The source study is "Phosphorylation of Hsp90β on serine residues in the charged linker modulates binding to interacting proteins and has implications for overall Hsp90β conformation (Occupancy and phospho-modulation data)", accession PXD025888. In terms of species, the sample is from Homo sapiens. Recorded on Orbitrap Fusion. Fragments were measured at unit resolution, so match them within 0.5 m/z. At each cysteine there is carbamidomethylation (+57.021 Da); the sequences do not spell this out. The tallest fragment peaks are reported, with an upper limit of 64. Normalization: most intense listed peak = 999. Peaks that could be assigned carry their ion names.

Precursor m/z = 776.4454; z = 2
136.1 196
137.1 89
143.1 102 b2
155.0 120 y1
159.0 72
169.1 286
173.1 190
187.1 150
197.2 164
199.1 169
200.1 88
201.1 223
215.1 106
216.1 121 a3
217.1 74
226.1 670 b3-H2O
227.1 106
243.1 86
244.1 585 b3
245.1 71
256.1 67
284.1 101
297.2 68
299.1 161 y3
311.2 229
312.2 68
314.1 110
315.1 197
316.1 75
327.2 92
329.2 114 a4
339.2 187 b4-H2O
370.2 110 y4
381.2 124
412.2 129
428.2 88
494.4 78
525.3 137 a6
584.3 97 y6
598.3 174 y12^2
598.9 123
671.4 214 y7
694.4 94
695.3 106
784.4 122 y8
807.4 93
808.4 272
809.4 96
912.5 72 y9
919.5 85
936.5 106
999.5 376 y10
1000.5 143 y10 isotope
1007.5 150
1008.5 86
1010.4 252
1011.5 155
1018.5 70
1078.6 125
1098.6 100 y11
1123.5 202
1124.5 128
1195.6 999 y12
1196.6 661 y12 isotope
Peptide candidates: {"AATIPVSQISTIAGSK(+8.01)": 0.99}
Mods: a heavy SILAC label on K16
Elemental formula: C61[13C]6H118N16[15N]2O23
Precursor error: +0.2 ppm
Protein: mRNA export factor GLE1 (GLE1, Q53GS7)
Residues whose order the peaks leave open: T11-I12, G14-S15